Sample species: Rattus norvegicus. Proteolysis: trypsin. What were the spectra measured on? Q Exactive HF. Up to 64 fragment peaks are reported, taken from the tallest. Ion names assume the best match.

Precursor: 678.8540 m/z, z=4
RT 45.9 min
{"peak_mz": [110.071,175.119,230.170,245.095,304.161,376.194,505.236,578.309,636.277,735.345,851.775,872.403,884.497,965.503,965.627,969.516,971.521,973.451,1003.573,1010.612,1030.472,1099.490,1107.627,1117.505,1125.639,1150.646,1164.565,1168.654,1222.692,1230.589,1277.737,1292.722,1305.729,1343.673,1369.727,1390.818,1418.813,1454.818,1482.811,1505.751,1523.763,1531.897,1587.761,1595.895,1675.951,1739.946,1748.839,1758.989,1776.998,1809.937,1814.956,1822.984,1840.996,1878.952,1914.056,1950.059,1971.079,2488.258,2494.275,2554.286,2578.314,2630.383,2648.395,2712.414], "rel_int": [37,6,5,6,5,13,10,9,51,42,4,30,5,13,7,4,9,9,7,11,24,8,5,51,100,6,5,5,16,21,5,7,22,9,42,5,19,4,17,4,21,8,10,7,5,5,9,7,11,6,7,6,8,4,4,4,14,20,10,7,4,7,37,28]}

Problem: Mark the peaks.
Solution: 110.071 [imm. H]; 175.119 [y1]; 245.095 [PM(+15.99) internal]; 376.194 [y4]; 505.236 [y5]; 578.309 [b3]; 636.277 [y6]; 735.345 [y7]; 872.403 [y8]; 973.451 [y9]; 1010.612 [b4]; 1030.472 [y10]; 1099.490 [y11-18]; 1107.627 [b5-18]; 1117.505 [y11]; 1125.639 [b5]; 1222.692 [b6]; 1230.589 [y12]; 1305.729 [b7-64]; 1343.673 [y13]; 1369.727 [b7]; 1418.813 [b8-64]; 1454.818 [a8]; 1482.811 [b8]; 1523.763 [y15-64]; 1531.897 [b9-64]; 1587.761 [y15]; 1595.895 [b9]; 1675.951 [b11-64]; 1739.946 [b11]; 1776.998 [b12-64]; 1822.984 [b12-18]; 1840.996 [b12]; 1914.056 [b13-64]

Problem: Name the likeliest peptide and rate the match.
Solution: (+304.21)-SADK(+304.21)DPM(+15.99)LLSGTHVMEGSGR, probability 0.99